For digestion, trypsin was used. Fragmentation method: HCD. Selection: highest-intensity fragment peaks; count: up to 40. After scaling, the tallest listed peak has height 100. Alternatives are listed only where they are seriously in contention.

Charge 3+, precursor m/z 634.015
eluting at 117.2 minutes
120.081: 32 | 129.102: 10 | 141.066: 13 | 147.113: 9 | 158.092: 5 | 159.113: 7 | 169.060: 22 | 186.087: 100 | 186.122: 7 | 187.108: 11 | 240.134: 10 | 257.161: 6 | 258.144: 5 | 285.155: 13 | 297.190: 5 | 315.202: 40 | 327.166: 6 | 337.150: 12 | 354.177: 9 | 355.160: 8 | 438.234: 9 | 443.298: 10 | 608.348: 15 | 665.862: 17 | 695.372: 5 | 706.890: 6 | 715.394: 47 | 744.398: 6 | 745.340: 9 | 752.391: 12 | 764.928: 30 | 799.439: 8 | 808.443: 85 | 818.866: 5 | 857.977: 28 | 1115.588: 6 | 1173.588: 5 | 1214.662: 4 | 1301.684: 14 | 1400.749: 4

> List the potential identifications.
ANVSVVDLTC[Carbamidomethyl]RLEKPAK - 99%

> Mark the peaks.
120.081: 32 ? | 129.102: 10 y1-H2O | 141.066: 13 ? | 147.113: 9 y1 | 158.092: 5 a2 | 159.113: 7 int VS-CO | 169.060: 22 b2-NH3 | 186.087: 100 b2 | 186.122: 7 ? | 187.108: 11 int VS | 240.134: 10 int EK-H2O | 257.161: 6 a3 | 258.144: 5 int EK | 285.155: 13 b3 | 297.190: 5 y3-H2O | 315.202: 40 y3 | 327.166: 6 ? | 337.150: 12 ? | 354.177: 9 b4-H2O | 355.160: 8 b4-NH3 | 438.234: 9 ? | 443.298: 10 y4 | 608.348: 15 y10++ | 665.862: 17 y11++ | 695.372: 5 ? | 706.890: 6 ? | 715.394: 47 y12++ | 744.398: 6 ? | 745.340: 9 ? | 752.391: 12 ? | 764.928: 30 y13++ | 799.439: 8 y14-H2O++ | 808.443: 85 y14++ | 818.866: 5 ? | 857.977: 28 y15++ | 1115.588: 6 ? | 1173.588: 5 ? | 1214.662: 4 ? | 1301.684: 14 ? | 1400.749: 4 ?

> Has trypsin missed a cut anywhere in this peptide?
1 left uncut: after R11.

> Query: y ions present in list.
y1, y3, y4, y10, y11, y12, y13, y14 and y15.

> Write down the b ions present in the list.
b2 and b3.

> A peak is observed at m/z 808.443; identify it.
Identity of m/z 808.443: y14++ - the last 14 residues (SVVDLTCRLEKPAK), charge 2+.